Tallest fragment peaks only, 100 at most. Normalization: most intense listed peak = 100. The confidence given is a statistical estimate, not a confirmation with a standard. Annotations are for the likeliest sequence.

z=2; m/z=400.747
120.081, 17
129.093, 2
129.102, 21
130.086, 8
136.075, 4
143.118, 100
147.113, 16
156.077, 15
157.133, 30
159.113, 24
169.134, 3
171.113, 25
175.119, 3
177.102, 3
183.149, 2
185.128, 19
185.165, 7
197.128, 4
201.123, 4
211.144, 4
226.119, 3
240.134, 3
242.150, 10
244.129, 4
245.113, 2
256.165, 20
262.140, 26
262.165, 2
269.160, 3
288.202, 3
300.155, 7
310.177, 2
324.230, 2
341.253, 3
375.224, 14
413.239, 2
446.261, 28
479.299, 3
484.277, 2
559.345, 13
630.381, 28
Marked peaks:
147.113,y1 +K
262.140,y2 +D
375.224,y3 +L
446.261,y4 +A
559.345,y5 +I
630.381,y6 +A
171.113,b2 +GL
242.150,b3 +A
129.102,y1-H2O
130.086,y1-NH3
244.129,y2-H2O
245.113,y2-NH3
143.118,a2
157.133,LA-CO internal
185.128,LA internal
256.165,AIA internal
300.155,ALD internal
413.239,IALD internal
Likeliest peptide: GLAIALDK
Est. probability: 0.99
Elemental formula: C36H65N9O11
Theoretical neutral mass: 799.4804 Da
Explained intensity: 76%
Backbone bonds with an ion: 6 of 7
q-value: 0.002
Species: Mus musculus
Neutral mass: 799.479 Da
Order not shown by the fragments: G1-L2

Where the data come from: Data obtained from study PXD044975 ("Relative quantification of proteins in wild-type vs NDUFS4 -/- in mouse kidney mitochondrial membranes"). This sample is of Mus musculus origin. The digesting enzyme was trypsin. Spectra from Q Exactive HF, fragmentation method HCD.